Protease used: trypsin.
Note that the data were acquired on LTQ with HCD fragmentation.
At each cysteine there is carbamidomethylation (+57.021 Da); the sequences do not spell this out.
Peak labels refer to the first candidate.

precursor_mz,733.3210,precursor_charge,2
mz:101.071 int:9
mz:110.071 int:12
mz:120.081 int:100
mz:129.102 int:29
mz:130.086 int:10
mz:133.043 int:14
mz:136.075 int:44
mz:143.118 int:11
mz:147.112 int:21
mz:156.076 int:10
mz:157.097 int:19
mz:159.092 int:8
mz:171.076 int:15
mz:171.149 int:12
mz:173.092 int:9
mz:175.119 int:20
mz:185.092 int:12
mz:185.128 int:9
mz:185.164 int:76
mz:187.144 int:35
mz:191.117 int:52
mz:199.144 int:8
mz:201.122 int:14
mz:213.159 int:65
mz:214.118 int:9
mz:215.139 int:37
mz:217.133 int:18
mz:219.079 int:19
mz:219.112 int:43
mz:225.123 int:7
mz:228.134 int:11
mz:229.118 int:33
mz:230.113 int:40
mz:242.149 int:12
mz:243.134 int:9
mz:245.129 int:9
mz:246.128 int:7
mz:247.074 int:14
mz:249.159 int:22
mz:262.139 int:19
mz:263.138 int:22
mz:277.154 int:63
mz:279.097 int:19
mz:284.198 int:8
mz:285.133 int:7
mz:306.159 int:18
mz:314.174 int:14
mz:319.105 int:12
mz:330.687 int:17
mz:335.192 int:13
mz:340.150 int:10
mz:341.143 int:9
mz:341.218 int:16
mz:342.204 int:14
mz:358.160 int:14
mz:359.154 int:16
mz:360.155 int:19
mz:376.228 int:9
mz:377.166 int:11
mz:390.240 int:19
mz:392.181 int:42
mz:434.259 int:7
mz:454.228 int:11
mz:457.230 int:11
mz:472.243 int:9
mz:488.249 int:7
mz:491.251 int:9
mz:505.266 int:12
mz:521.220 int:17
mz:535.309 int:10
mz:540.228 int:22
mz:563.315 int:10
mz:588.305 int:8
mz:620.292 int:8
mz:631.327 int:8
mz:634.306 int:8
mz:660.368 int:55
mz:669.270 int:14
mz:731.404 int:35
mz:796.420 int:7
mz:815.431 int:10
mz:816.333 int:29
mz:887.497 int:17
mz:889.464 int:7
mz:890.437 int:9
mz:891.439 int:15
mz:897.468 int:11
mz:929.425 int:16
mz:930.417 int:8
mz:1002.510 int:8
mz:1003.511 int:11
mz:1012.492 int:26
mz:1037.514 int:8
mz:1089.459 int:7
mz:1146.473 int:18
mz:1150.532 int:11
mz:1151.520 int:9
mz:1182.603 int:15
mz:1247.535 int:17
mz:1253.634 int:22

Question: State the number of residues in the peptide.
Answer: 12 residues long.

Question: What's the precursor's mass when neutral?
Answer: Neutral mass: 1464.627 Da; formula: (m/z − 1.00728) × 2.

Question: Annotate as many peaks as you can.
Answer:
| m/z | ion |
|---|---|
| 147.112 | y1 |
| 262.139 | y2 |
| 377.166 | y3 |
| 540.228 | y4 |
| 669.270 | y5 |
| 816.333 | y6 |
| 929.425 | y7 |
| 1146.473 | y9 |
| 219.112 | b2 |
| 1089.459 | b9 |
| 129.102 | y1-H2O |
| 130.086 | y1-NH3 |
| 359.154 | y3-H2O |
| 191.117 | a2 |
| 230.113 | internal ATG |
| 319.105 | internal TGC |
| 120.081 | immonium F |
| 133.043 | immonium C(cam) |
| 136.075 | immonium Y |

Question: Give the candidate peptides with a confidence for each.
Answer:
1) FATGCIFEYDDK - firm

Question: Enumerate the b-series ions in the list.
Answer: b2 and b9.

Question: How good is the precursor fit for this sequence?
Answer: That is an error of +2.9 ppm, since the calculated m/z is 733.3188.

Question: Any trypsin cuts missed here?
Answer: None were missed.

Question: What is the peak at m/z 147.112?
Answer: The peak at m/z 147.112 is the ion y1, which here means the last residue (K), charge 1+.